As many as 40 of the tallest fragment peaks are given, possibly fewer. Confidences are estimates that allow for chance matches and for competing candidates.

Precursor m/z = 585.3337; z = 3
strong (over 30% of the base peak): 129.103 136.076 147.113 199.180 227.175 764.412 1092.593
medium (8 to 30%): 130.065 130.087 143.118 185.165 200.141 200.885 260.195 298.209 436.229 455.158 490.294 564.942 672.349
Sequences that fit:
- LLAIGGHPAATLSEYLK - probable
Precursor error: +1.1 ppm; Backbone bonds with an ion: 6 of 16; From protein: Metalloregulation DNA-binding stress protein (BATR1942_14405, A0ABN3ZFH4); Species: Bacillus atrophaeus; Observed mass: 1752.979 Da
Assigned peaks:
a2+ 199.180
y10+ 1092.593
y15++ 764.412
b2+ 227.175
imm. Y 136.076
y1+ 147.113
y1-H2O+ 129.103
b3+ 298.209
y13++ 672.349
y1-NH3+ 130.087
y2+ 260.195

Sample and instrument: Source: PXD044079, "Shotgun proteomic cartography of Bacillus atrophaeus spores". Sample origin: Bacillus atrophaeus ATCC 9372. Proteolysis: trypsin. Mass spectrometer used: Q Exactive HF.